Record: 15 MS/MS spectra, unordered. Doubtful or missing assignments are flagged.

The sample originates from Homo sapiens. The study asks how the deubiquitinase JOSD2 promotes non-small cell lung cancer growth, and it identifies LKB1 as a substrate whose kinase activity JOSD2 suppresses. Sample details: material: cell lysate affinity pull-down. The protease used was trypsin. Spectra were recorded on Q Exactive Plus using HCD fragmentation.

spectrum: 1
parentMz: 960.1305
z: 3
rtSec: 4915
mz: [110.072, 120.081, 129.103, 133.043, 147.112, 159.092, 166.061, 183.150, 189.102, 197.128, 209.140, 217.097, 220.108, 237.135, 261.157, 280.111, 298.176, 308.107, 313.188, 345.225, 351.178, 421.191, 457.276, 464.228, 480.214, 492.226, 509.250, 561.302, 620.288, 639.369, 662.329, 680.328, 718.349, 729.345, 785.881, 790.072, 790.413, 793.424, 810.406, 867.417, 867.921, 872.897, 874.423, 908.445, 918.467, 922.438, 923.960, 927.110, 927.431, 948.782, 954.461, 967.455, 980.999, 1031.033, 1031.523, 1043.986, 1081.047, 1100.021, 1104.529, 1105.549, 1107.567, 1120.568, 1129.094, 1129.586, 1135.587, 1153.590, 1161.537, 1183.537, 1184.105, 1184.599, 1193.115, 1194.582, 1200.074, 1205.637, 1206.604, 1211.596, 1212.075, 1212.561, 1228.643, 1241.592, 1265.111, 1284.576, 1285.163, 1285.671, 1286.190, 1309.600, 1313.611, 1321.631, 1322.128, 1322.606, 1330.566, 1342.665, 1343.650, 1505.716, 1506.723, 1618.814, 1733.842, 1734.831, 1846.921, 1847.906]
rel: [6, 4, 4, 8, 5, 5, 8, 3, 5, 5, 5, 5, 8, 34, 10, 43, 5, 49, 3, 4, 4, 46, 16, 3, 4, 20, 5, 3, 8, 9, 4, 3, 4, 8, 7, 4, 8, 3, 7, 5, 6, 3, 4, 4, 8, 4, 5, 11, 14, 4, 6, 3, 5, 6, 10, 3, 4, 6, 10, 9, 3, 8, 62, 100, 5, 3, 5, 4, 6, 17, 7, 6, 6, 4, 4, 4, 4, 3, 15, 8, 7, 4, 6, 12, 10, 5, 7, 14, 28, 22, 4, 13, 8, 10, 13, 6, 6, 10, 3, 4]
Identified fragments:
y1 +K	147.11
y2 +N	261.16
y4 +PV	457.28
y8	874.42
y11 +SE[+21.9819]A	1183.54
y12 +F	1330.57
y19^2	1100.02
y21^2 +SI	1200.07
b2 +VH	237.14
b3 +N	351.18
b4 +E	480.21
b6 +SI	680.33
b7 +L	793.42
b8 +D	908.45
b10 +QV	1135.59
b11 +W	1321.63
b12^2 +N	718.35
b16^2	967.46
b23^2	1309.60
y1-H2O	129.10
y9-H2O^2	464.23
b6-H2O	662.33
a2	209.14
prec-NH3^3	954.46
H immonium	110.07
F immonium	120.08
W immonium	159.09
Plausible peptides:
1. VHNESILDQVWNIFSEASNSEPVNK, carrying a sodium ion in place of a proton (+21.982 Da) at an undetermined site, 0.90

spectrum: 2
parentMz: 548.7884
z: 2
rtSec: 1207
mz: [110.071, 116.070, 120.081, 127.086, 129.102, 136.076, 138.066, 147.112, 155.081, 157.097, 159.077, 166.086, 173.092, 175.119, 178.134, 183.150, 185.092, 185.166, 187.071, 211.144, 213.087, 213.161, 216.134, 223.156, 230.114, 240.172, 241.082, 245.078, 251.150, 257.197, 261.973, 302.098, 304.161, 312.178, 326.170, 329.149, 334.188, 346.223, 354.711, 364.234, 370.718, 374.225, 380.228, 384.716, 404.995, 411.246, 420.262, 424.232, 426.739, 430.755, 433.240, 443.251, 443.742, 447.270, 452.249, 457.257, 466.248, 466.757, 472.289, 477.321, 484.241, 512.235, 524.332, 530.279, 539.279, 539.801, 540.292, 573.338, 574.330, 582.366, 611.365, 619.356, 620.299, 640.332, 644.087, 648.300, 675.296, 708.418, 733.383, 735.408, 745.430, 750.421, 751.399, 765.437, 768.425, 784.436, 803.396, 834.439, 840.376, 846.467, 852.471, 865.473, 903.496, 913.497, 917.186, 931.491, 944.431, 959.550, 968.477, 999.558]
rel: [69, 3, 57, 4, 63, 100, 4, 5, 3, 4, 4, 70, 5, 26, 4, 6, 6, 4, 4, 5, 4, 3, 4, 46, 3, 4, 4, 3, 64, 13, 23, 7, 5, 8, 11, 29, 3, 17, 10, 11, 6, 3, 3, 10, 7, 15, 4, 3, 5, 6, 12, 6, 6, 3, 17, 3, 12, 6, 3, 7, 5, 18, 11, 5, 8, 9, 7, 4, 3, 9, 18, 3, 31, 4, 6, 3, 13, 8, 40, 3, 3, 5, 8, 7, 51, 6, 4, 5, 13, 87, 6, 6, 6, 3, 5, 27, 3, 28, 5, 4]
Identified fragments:
y1 +F	166.09
y2 +Y	329.15
y7	840.38
y8 +K	968.48
b2 +KK	257.20
b5 +PLD	582.37
b7 +GE	768.43
b7^2	384.72
b8 +Y	931.49
b8^2	466.25
b2-NH3	240.17
b7-H2O	750.42
b7-NH3	751.40
a8	903.50
int(DGE)	302.10
int(PLD)	326.17
int(PLDGE)	512.24
int(PLDGEY)	675.30
F immonium	120.08
Y immonium	136.08
Plausible peptides:
1. KKPLDGEYF, 0.98
Cleavage: one end was not made by the enzyme

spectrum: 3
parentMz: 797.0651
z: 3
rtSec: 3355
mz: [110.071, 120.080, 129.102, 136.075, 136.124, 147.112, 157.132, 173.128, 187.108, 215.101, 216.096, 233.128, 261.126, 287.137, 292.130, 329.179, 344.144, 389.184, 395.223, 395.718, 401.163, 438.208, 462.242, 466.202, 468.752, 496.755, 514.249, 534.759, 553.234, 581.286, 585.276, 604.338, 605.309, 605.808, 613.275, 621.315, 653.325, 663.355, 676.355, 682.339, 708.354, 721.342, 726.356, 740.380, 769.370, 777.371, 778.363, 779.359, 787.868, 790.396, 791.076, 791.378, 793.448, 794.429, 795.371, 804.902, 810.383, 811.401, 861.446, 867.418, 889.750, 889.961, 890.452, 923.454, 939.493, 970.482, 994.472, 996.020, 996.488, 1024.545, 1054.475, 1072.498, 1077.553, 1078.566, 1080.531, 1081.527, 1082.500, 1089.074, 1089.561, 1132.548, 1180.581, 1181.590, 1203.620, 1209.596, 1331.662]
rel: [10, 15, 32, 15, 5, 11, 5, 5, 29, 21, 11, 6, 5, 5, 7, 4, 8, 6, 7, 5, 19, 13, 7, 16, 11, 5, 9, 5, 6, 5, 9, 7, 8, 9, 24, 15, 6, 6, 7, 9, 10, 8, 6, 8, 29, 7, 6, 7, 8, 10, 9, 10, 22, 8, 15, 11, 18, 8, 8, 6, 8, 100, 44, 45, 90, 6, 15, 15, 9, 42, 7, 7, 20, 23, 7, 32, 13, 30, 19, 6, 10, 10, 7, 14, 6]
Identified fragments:
y1 +K	147.11
y3 +FT	395.22
y5 +PE	621.32
y6 +S	708.35
y7 +S	795.37
y9 +GA	923.45
y10 +A	994.47
y11 +S	1081.53
y12 +V	1180.58
y16^2	790.40
b6	682.34
b8 +GA	810.38
b12	1209.60
y1-H2O	129.10
y7-H2O	777.37
y7-NH3	778.36
y7-H2O^2	389.18
b7-H2O	721.34
prec-H2O^3	791.08
prec-NH3^3	791.38
int(SAG)	216.10
int(LSQ)	329.18
int(SSPE)	401.16
F immonium	120.08
y12 13C	1181.59
Plausible peptides:
1. GPLLE[+57.0215]DGALSQAVSAGASSPEFTK, 0.15
2. [+57.0215]-GPLLEDGALSQAVSAGASSPEFTK, 0.10
3. GPLLED[+57.0215]GALSQAVSAGASSPEFTK, 0.10

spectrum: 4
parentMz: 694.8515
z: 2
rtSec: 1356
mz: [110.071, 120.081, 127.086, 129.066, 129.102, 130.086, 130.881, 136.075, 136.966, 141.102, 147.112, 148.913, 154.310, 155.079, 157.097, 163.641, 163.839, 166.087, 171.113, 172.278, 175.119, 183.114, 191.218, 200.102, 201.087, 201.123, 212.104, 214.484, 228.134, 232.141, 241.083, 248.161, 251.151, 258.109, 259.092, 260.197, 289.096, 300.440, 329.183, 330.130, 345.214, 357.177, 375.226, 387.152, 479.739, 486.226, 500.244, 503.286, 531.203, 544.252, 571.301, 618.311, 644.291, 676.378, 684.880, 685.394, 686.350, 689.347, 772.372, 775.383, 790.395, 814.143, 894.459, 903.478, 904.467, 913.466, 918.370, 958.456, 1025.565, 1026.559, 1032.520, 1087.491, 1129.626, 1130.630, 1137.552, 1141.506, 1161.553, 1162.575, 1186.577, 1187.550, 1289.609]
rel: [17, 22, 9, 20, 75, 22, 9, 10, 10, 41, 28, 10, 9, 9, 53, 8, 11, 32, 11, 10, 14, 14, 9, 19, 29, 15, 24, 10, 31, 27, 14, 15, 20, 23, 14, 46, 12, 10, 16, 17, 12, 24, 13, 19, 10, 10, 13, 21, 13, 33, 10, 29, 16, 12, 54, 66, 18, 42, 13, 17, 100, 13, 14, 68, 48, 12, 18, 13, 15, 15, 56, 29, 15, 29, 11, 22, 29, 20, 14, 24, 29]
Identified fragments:
y1 +K	147.11
y2 +L	260.20
y3 +N[+0.9840]	375.23
y4 +Q	503.29
y5 +D	618.31
y6 +A	689.35
y7 +T	790.40
y8 +L	903.48
y9 +E	1032.52
y10 +E	1161.55
y12 +GA	1289.61
b2 +VG	157.10
b3 +A	228.13
b4 +E	357.18
b5 +E	486.23
y1-NH3	130.09
y7-H2O	772.37
a2	129.10
a4	329.18
int(GAE)	258.11
int(AEE)	330.13
int(GAEE)	387.15
Plausible peptides:
1. VGAEELTADQN[+0.9840]LK, 0.98

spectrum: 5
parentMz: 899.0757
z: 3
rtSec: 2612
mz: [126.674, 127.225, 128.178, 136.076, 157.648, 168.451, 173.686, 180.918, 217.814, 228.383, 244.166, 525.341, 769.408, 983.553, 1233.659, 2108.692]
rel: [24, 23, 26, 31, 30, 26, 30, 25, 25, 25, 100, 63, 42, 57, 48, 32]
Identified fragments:
y2 +PK	244.17
y5 +PAL	525.34
y7 +ED	769.41
y9 +TI	983.55
y11 +SY	1233.66
Y immonium	136.08
Plausible peptides:
1. QAGKEDAC[+57.0215]PEGN[+0.9840]GFSYTIEDPALPK, 0.55

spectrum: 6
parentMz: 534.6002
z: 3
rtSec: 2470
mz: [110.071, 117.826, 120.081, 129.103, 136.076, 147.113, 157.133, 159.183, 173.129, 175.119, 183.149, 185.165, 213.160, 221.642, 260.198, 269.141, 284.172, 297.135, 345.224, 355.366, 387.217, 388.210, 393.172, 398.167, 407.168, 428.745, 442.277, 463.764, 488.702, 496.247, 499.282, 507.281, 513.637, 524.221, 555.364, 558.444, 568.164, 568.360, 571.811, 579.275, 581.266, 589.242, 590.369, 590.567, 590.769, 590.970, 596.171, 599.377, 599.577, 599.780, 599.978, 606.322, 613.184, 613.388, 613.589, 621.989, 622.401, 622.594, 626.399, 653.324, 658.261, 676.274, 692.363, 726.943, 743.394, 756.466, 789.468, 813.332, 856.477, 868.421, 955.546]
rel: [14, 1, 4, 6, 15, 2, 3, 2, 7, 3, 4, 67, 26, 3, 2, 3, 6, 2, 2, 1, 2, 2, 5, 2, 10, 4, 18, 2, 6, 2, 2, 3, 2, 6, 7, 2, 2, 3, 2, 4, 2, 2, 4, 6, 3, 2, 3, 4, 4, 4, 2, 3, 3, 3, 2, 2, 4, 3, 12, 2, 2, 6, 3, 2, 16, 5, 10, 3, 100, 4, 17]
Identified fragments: none
Plausible peptides: no confident match

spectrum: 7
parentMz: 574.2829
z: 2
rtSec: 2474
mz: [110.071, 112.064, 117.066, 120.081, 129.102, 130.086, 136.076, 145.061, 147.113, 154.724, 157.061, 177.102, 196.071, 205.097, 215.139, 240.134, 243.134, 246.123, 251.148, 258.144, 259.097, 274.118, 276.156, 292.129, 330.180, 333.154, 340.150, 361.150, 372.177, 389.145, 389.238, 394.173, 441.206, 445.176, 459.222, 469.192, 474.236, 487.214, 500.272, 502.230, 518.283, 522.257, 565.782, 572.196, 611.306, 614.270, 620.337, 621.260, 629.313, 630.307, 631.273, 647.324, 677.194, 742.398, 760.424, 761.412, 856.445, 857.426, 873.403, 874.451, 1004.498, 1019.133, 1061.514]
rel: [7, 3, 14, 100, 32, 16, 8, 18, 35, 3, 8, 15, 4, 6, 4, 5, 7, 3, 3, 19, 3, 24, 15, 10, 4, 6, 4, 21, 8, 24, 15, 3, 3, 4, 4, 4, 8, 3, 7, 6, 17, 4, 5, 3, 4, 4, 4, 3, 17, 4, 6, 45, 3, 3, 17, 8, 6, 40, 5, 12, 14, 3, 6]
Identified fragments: none
Plausible peptides: unassigned

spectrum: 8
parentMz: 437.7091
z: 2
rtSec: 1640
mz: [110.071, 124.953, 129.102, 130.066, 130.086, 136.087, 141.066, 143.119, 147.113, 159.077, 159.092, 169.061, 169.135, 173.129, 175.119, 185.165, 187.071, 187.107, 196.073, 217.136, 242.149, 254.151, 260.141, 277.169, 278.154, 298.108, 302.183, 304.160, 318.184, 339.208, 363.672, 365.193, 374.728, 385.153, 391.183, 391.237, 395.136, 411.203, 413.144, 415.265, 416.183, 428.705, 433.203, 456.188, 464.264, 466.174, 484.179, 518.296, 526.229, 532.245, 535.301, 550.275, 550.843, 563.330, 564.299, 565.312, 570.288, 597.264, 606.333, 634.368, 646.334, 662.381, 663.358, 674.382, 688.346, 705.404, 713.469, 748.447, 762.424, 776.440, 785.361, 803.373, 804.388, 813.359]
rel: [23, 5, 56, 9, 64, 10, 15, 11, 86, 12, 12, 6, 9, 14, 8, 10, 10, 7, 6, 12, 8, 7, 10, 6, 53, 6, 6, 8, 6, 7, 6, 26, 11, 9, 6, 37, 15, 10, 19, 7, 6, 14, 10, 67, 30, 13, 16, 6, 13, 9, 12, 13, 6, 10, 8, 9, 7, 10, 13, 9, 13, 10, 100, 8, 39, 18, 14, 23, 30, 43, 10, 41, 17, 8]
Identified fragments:
y1 +K	147.11
y2 +M	278.15
y3 +L	391.24
y5 +E[-18.0106]W	688.35
y6 +D	803.37
b2 +AD	187.07
b3 +E[-18.0106]	298.11
b4 +W	484.18
b5 +L	597.26
y1-H2O	129.10
y1-NH3	130.09
y2-H2O	260.14
y6-H2O	785.36
b2-H2O	169.06
b4-H2O	466.17
a2	159.08
a4	456.19
prec-H2O^2	428.71
int(DE[-18.0106]W-H2O)	395.14
int(E[-18.0106]WL)	411.20
int(DE[-18.0106]W)	413.14
int(DE[-18.0106]WL)	526.23
W immonium	159.09
Plausible peptides:
1. ADE[-18.0106]WLMK, 0.80
2. AD[-18.0106]EWLMK, 0.05

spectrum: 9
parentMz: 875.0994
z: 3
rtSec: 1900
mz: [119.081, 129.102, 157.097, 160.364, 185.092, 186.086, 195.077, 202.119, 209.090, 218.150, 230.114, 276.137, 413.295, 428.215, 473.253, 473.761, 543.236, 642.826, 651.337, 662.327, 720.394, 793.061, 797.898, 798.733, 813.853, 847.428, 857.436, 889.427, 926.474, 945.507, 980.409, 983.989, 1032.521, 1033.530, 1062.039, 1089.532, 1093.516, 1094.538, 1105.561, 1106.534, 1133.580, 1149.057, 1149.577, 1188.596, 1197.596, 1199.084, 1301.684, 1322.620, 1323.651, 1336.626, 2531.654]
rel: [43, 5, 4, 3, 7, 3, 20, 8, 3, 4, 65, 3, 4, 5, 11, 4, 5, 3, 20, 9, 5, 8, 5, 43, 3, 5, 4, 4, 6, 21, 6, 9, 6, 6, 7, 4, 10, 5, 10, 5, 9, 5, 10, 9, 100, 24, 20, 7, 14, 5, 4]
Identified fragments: none
Plausible peptides: no confident match

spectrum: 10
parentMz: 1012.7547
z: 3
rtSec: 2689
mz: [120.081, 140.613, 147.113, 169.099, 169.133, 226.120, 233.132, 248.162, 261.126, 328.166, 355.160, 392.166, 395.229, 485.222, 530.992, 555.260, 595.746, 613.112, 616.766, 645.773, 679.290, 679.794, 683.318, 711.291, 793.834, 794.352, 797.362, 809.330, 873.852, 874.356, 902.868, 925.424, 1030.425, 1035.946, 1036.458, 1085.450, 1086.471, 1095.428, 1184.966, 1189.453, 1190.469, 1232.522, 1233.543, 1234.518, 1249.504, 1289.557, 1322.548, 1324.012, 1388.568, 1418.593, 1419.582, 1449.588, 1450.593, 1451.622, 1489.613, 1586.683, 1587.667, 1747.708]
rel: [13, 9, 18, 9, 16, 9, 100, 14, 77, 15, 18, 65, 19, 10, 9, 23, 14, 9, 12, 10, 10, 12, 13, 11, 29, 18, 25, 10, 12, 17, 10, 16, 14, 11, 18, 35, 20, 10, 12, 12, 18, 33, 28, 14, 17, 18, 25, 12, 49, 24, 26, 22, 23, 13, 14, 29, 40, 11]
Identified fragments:
y1 +K	147.11
y2 +T	248.16
y3 +F	395.23
y4 +C[+57.0215]	555.26
y5 +Q	683.32
y6 +N	797.36
y7 +Q	925.42
y8 +C[+57.0215]	1085.45
y9 +F	1232.52
y9^2	616.77
y11 +GE	1418.59
y12 +A	1489.61
y13 +P	1586.68
y13^2	793.83
y14^2 +C[+57.0215]	873.85
y17^2 +PQV	1035.95
y21^2	1322.55
b2 +M[+15.9949]L	261.13
b3 +M	392.17
b9	1190.47
b9^2	595.75
b10 +V	1289.56
b11 +C[+57.0215]	1449.59
b13^2 +PA	809.33
b3-CH4SO	328.17
a2	233.13
int(PA)	169.10
int(PQ)	226.12
int(PAGE)	355.16
F immonium	120.08
y14^2 13C	874.36
b11 13C	1450.59
Plausible peptides:
1. M[+15.9949]LMFEC[+57.0215]HPQVC[+57.0215]PAGEFC[+57.0215]QNQC[+57.0215]FTK via the M+1 peak, 0.95

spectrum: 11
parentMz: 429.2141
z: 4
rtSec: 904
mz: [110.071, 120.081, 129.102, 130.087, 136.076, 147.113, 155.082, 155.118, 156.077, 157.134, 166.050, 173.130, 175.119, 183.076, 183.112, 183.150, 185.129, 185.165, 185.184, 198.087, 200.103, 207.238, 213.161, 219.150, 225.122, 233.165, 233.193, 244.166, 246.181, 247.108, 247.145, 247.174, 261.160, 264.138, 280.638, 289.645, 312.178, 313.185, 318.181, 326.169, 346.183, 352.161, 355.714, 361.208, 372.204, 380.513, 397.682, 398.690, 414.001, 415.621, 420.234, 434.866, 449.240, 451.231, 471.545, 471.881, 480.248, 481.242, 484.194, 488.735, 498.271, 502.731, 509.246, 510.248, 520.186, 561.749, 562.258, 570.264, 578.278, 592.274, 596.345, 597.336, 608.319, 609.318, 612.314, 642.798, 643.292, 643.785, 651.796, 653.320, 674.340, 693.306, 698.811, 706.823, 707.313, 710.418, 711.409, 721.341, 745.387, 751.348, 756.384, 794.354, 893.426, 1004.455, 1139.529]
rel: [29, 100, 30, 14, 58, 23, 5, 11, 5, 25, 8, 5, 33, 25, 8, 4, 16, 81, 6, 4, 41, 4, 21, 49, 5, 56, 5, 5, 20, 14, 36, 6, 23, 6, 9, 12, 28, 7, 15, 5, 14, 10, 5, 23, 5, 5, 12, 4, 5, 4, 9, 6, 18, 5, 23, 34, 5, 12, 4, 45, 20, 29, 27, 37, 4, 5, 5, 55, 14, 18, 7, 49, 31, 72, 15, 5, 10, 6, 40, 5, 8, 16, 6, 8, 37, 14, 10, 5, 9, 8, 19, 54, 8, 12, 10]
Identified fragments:
y1 +R	175.12
y2 +H	312.18
y3 +H	449.24
y3^2	225.12
y4 +E	578.28
y4^2	289.65
y5 +D	693.31
y6 +T	794.35
y6^2	397.68
y7 +V	893.43
y8^2 +T[-18.0106]	488.74
y9 +Y	1139.53
y9^2	570.26
y9^3	380.51
y10^2 +Y	651.80
y10^3	434.87
y12^2 +AQ	751.35
b2 +VL	213.16
y4-H2O^2	280.64
y9-NH3^2	561.75
y10-H2O^2	642.80
y10-NH3^2	643.29
y11-H2O^2	706.82
y11-NH3^2	707.31
a2	185.17
int(LAQ)	313.19
H immonium	110.07
Y immonium	136.08
Plausible peptides:
1. VLAQYYT[-18.0106]VTDEHHR, 0.90

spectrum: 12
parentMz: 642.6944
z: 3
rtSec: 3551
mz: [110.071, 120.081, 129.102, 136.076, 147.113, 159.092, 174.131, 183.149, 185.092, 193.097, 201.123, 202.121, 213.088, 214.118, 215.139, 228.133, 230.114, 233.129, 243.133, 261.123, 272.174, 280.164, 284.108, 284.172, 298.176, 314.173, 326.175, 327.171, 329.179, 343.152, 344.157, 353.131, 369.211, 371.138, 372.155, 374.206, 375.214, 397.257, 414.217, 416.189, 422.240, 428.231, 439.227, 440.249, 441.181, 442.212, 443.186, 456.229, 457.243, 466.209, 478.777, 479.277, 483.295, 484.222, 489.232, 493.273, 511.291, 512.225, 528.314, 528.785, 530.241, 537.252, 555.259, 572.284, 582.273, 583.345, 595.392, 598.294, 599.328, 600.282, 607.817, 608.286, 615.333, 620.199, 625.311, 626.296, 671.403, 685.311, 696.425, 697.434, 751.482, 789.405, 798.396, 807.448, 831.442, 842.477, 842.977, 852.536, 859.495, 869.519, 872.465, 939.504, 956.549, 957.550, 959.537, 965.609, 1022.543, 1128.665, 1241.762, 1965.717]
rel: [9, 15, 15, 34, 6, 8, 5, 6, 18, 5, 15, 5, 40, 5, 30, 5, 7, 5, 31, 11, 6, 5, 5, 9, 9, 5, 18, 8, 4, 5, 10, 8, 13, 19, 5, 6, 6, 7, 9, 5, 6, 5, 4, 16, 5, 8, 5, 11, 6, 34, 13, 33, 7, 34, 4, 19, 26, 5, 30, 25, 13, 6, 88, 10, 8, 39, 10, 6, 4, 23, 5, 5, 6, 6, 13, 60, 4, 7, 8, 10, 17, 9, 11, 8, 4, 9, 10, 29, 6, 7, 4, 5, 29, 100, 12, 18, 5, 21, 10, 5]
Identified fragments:
y1 +K	147.11
y2 +H	284.17
y3 +L	397.26
y5 +VV	595.39
y7 +GV	751.48
y8 +T	852.54
y9 +L	965.61
y10 +Y	1128.67
y11 +L	1241.76
y16^2	842.48
b2 +IE	243.13
b3 +A	314.17
b7	685.31
b8 +L	798.40
y1-H2O	129.10
a2	215.14
H immonium	110.07
Y immonium	136.08
y16^2 13C	842.98
Plausible peptides:
1. IEAN[+0.9840]AGQLYLTGVVVLHK, 0.85
2. IEANAGQ[+0.9840]LYLTGVVVLHK, 0.10

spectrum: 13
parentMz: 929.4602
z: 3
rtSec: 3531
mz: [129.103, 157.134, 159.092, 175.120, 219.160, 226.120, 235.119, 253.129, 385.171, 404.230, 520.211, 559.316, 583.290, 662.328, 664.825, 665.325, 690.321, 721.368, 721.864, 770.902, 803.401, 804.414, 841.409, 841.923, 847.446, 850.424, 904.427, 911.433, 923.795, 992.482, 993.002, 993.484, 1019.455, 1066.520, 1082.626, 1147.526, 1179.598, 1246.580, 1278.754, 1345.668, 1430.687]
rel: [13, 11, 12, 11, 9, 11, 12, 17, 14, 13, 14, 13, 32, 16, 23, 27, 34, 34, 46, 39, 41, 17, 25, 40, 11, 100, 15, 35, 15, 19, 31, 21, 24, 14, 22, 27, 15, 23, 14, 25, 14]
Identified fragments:
y1 +R	175.12
y5	559.32
y8 +TED	904.43
y9 +D	1019.46
y10 +Q	1147.53
y11 +V	1246.58
y12 +V	1345.67
b5	520.21
b7 +GL	690.32
b8 +I	803.40
b11^2 +PHQ	583.29
b12^2 +Y	664.83
b13^2 +I	721.37
b14^2 +V	770.90
b18^2	992.48
a7	662.33
prec-NH3^3	923.80
int(PH)	235.12
b12^2 13C	665.33
b13^2 13C	721.86
Plausible peptides:
1. HN[-17.0265]GIDGLIPHQYIVVQDTEDGVVER, 0.70

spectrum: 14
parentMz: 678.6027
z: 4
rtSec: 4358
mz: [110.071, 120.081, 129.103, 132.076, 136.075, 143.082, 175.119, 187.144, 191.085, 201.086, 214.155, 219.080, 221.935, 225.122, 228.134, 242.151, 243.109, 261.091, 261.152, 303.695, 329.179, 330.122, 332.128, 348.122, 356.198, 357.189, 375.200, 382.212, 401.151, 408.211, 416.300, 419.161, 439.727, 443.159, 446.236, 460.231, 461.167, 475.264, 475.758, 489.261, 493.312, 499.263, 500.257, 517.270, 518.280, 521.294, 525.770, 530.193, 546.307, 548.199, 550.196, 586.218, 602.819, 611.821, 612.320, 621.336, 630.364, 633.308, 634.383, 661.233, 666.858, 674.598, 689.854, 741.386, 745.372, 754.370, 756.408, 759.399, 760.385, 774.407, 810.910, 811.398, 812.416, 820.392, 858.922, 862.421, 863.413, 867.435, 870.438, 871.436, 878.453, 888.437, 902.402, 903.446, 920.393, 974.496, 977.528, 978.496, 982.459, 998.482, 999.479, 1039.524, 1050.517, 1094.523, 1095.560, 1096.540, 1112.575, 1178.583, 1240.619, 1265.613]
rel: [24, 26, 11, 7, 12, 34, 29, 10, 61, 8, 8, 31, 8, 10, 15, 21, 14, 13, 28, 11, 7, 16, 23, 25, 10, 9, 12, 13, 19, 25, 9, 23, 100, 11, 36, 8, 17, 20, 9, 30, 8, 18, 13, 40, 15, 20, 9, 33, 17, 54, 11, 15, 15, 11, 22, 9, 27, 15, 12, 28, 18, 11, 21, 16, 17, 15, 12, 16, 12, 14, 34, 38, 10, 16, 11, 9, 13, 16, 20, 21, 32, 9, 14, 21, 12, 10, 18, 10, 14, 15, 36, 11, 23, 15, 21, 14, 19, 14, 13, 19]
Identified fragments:
y3 +LRK	416.30
y6 +NED	774.41
y7 +E	903.45
y8 +F	1050.52
y8^2	525.77
y9 +Q	1178.58
y10 +S	1265.61
y10^2	633.31
y11^2 +L	689.85
y11^3	460.23
y13^2 +NQ	810.91
y14^2 +L	867.44
y16^2 +DV	974.50
y18^2 +IE	1095.56
b3 +RNH	408.21
b4 +L	521.29
b4^2	261.15
b5 +I	634.38
b6^2 +E	382.21
b7 +D	878.45
b7^2	439.73
b8 +V	977.53
b8^2	489.26
b10^2 +LN	602.82
b11^2 +Q	666.86
y1-H2O	129.10
y6-H2O	756.41
y12-NH3^2	745.37
y14-NH3^2	858.92
H immonium	110.07
F immonium	120.08
Plausible peptides:
1. RNHLIEDVLNQLSQFENEDLRK via the M+1 peak, 0.99

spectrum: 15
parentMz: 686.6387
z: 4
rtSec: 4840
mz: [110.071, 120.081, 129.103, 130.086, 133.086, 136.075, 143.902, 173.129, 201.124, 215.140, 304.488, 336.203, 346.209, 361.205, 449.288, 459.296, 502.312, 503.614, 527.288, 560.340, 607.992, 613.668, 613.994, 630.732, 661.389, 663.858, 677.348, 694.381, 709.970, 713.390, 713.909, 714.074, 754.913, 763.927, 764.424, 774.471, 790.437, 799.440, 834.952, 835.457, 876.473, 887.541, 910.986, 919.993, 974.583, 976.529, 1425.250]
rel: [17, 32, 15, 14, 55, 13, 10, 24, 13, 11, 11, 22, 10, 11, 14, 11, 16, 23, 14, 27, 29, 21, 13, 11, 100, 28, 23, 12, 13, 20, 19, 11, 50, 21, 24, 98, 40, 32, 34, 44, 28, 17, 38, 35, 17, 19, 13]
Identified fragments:
y3 +AQK	346.21
y4 +L	459.30
y5 +T	560.34
y6 +T	661.39
y7 +I	774.47
y8 +L	887.54
y9 +S	974.58
b3 +VVH	336.20
b4 +L	449.29
b12^2	663.86
b13^2 +V	713.39
b14^2 +T	763.93
b15^2 +A	799.44
b16^2 +A	834.95
y1-H2O	129.10
y1-NH3	130.09
b14-H2O^2	754.91
b15-H2O^2	790.44
b17-H2O^2	876.47
b18-H2O^2	919.99
b19-H2O^2	976.53
int(VT-CO)	173.13
int(VT)	201.12
int(IT)	215.14
H immonium	110.07
b14^2 13C	764.42
b16^2 13C	835.46
Plausible peptides:
1. VVHLLN[+0.9840]DQHLGVVTAATSLITTLAQK, 0.75
2. VVHLLNDQ[+0.9840]HLGVVTAATSLITTLAQK, 0.15